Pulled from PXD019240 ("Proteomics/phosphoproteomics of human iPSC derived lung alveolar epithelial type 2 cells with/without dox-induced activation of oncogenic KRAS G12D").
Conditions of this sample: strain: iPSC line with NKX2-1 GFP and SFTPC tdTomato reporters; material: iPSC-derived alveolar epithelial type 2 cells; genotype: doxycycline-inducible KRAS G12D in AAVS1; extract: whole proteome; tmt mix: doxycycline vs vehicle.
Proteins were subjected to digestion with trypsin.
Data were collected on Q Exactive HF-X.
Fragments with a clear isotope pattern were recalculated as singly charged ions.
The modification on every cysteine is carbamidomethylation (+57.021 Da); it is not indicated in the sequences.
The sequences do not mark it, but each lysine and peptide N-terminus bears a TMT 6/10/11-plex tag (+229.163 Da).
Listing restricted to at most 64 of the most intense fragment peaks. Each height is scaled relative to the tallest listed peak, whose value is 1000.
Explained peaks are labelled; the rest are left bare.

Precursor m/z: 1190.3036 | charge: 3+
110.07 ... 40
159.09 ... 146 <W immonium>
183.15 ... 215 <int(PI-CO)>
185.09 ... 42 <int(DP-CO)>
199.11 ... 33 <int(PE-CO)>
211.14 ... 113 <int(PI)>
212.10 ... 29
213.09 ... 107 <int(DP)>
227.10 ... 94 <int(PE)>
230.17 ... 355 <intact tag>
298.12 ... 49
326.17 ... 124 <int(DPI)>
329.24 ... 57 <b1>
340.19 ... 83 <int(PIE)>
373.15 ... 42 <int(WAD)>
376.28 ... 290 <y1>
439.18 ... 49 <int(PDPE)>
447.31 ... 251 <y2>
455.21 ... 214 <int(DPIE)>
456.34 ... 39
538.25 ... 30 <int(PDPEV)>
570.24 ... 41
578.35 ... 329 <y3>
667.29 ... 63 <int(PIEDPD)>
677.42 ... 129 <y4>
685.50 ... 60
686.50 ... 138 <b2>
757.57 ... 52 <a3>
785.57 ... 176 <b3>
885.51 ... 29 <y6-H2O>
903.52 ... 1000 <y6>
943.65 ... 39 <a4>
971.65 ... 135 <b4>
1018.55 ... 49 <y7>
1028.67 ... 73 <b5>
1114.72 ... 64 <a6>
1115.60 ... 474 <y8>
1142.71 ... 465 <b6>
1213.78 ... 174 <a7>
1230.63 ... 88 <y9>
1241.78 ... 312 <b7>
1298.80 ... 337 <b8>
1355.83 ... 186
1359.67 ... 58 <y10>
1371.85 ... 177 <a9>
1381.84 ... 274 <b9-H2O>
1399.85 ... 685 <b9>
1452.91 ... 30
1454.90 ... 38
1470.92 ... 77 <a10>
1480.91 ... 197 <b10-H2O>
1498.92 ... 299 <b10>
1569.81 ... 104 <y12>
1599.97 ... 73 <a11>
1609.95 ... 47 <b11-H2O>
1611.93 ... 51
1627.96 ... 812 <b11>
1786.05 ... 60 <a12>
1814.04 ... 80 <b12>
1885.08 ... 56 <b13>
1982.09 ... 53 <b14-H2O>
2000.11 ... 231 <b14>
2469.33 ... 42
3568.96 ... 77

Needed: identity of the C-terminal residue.
K, lysine.

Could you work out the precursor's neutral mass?
With 1.00728 as the proton mass, (m/z − 1.00728) × 3 = 3567.889 Da.

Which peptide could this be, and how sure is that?
  VKVWGNVGTVEWADPIEDPDPEVMAK (prob. 0.99)

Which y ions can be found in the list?
y1, y2, y3, y4, y6, y7, y8, y9, y10 and y12.

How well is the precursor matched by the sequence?
Against the calculated m/z of 1190.3037, the error is -0.1 ppm.

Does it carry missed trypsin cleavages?
1 in total, after K2.

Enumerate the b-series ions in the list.
b1, b2, b3, b4, b5, b6, b7, b8, b9, b10, b11, b12, b13 and b14.